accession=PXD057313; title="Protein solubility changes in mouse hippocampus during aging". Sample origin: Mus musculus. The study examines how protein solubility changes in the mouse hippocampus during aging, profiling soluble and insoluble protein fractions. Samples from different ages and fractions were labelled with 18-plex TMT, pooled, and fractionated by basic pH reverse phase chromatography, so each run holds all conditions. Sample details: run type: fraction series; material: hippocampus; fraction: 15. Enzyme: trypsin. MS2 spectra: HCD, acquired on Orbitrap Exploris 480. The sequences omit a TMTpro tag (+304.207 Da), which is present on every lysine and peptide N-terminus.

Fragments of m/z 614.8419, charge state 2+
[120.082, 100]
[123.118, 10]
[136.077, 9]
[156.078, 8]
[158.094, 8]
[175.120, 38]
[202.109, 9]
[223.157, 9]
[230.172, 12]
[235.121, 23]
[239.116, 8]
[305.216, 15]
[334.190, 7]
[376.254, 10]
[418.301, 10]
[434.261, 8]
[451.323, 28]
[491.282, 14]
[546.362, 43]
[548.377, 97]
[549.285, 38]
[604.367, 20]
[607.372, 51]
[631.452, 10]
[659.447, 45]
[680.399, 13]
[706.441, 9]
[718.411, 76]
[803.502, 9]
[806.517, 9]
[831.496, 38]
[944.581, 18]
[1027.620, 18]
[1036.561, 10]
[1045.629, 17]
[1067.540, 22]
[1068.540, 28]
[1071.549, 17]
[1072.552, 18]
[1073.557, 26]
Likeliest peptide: LFDMSGVR - fairly confident, 90%
Mods: only the fixed ones
Monoisotopic mass: 1227.6606 Da
Precursor mass error: +7.0 ppm
Explained intensity: 24%
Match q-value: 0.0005
From protein: WD repeat-containing protein 37 (Wdr37, Q8CBE3)
Position in protein: 436-443
Protein's organism: Mus musculus
Measured neutral mass: 1227.669 Da
Residues whose order the peaks leave open: F2-D3, M4-V7
Annotation:
[120.082, 100] "Imm-F"
[123.118, 10] "unassigned"
[136.077, 9] "unassigned"
[156.078, 8] "unassigned"
[158.094, 8] "y1-17"
[175.120, 38] "y1"
[202.109, 9] "unassigned"
[223.157, 9] "unassigned"
[230.172, 12] "unassigned"
[235.121, 23] "unassigned"
[239.116, 8] "unassigned"
[305.216, 15] "tag ion"
[334.190, 7] "unassigned"
[376.254, 10] "unassigned"
[418.301, 10] "b1"
[434.261, 8] "unassigned"
[451.323, 28] "unassigned"
[491.282, 14] "unassigned"
[546.362, 43] "unassigned"
[548.377, 97] "unassigned"
[549.285, 38] "y5"
[604.367, 20] "unassigned"
[607.372, 51] "unassigned"
[631.452, 10] "unassigned"
[659.447, 45] "unassigned"
[680.399, 13] "b3"
[706.441, 9] "unassigned"
[718.411, 76] "unassigned"
[803.502, 9] "unassigned"
[806.517, 9] "unassigned"
[831.496, 38] "unassigned"
[944.581, 18] "unassigned"
[1027.620, 18] "unassigned"
[1036.561, 10] "b7-18"
[1045.629, 17] "unassigned"
[1067.540, 22] "unassigned"
[1068.540, 28] "unassigned"
[1071.549, 17] "unassigned"
[1072.552, 18] "unassigned"
[1073.557, 26] "unassigned"